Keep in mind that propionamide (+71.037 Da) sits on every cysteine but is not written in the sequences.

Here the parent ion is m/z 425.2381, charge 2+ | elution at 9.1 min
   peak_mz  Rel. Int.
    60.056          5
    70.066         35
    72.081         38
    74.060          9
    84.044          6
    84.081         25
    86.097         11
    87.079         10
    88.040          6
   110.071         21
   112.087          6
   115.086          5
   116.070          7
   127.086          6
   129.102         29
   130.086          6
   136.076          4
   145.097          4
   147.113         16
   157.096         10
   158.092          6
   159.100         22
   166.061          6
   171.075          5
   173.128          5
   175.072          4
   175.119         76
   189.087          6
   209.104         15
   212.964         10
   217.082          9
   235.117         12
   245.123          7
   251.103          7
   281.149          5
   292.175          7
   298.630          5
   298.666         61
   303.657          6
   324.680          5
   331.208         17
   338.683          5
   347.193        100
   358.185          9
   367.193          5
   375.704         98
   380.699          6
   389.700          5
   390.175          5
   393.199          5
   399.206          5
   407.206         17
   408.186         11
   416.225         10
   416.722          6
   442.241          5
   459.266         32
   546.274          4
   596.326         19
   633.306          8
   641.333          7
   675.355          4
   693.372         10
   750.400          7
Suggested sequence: VGPHQGVR
Assignment confidence: confident
Formula: C36H60N14O10 | Calculated monoisotopic mass: 848.4617 Da | Precursor error: -0.0 ppm | Matched intensity: 65% | Cleavages seen: 6 of 7 | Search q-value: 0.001 | From protein: Dimethylglycine dehydrogenase (DMGDH, F1MDJ6) | Precursor neutral mass: 848.462 Da | Order not fixed by the main ion series: G6-V7
Peak assignments: y_6²⁺ at 347.193, y_7²⁺ at 375.704, y_1 at 175.119, y_5²⁺ at 298.666, V immonium at 72.081, P immonium at 70.066, y_4 at 459.266, a_2 at 129.102, H immonium at 110.071, y_5 at 596.326, y_3 at 331.208, internal-PH at 235.117, b_2 at 157.096, y_6 at 693.372, y_7 at 750.400, y_1-NH3 at 158.092, precursor-NH3²⁺ at 416.722, Q-NH3 immonium at 84.044, R-NH3 immonium at 112.087, y_7-NH3²⁺ at 367.193, y_6-NH3²⁺ at 338.683, y_4-NH3 at 442.241, b_7 at 675.355

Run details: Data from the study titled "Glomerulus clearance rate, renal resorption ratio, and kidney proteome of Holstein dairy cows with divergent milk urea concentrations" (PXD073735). Species of origin: Bos taurus. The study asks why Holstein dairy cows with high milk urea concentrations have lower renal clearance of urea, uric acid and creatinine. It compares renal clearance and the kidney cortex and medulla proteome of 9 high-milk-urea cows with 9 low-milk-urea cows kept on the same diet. Sample details: strain: German Holstein; material: kidney cortex and medulla; medium: total mixed ration, 15% crude protein. Proteins were digested with trypsin. Acquisition was done on Q Exactive HF.